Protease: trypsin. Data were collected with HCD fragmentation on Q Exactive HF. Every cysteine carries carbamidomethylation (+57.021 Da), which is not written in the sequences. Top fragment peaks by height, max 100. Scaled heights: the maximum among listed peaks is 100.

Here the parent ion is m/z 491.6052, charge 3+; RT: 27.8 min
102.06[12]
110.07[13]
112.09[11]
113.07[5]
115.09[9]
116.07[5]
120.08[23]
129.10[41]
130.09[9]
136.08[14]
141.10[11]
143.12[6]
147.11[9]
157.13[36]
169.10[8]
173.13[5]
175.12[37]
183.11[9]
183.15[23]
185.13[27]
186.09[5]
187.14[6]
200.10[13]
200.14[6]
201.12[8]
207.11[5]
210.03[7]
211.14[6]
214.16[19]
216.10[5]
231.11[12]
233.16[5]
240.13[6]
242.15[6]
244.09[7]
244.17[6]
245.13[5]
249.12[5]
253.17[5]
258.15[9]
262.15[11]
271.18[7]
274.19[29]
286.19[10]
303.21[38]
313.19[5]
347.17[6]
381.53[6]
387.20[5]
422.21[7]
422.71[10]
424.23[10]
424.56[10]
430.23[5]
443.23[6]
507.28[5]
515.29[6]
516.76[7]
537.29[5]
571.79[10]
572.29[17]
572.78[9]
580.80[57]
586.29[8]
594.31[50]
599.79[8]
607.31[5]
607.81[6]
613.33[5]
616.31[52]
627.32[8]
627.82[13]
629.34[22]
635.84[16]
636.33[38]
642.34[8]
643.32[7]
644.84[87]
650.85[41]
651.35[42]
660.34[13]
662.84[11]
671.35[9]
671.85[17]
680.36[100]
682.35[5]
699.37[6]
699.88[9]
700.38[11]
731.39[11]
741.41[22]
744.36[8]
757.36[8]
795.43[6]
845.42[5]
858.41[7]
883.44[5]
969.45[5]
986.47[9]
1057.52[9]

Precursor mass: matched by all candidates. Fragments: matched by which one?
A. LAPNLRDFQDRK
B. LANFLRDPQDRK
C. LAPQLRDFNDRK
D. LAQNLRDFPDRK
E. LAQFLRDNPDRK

E, LAQFLRDNPDRK. The number of matched b and y ions is 5 for A, 5 for B, 5 for C, 9 for D and 11 for E.

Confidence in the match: 99%
Fragment ions:
147.11 → y1
303.21 → y2
515.29 → y4
258.15 → y4++
629.34 → y5
744.36 → y6
507.28 → y8++
644.84 → y10++
430.23 → y10+++
680.36 → y11++
185.13 → b2
313.19 → b3
129.10 → y1-H2O
130.09 → y1-NH3
286.19 → y2-NH3
883.44 → y7-NH3
635.84 → y10-H2O++
636.33 → y10-NH3++
671.35 → y11-H2O++
671.85 → y11-NH3++
443.23 → b4-NH3
157.13 → a2
347.17 → internal AQF
112.09 → imm(R-NH3)
120.08 → imm(F)